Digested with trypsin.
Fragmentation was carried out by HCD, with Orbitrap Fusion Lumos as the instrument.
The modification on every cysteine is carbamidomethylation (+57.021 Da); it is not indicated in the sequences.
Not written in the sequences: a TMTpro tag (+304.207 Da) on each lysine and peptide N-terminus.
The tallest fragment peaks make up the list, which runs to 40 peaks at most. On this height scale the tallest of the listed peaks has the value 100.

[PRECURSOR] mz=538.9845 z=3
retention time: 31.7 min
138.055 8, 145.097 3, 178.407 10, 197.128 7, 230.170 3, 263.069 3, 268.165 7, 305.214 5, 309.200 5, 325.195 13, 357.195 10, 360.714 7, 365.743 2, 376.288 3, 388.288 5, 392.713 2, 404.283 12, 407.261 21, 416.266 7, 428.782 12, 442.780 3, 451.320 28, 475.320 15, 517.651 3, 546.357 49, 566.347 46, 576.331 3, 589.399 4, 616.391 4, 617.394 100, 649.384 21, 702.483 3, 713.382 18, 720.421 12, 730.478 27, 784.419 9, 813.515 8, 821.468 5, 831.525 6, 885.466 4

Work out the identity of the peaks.
451.320 y1 +K
566.347 y2 +D
713.382 y3 +M[Oxidation]
357.195 y3 2+
784.419 y4 +A
392.713 y4 2+
885.466 y5 +T
404.283 b1 +V
475.320 b2 +A
546.357 b3 +A
617.394 b4 +A
730.478 b5 +L
831.525 b6 +T
649.384 y3-CH4SO
325.195 y3-CH4SO 2+
720.421 y4-CH4SO
360.714 y4-CH4SO 2+
821.468 y5-CH4SO
813.515 b6-H2O
376.288 a1
589.399 a4
702.483 a5
517.651 precursor-CH4SO 3+
263.069 int M[Oxidation]D
305.214 tag ion

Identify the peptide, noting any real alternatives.
VAAALTAM[Oxidation]DK [0.99]

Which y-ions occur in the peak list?
y1, y2, y3, y4 and y5.

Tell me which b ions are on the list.
b1, b2, b3, b4, b5 and b6.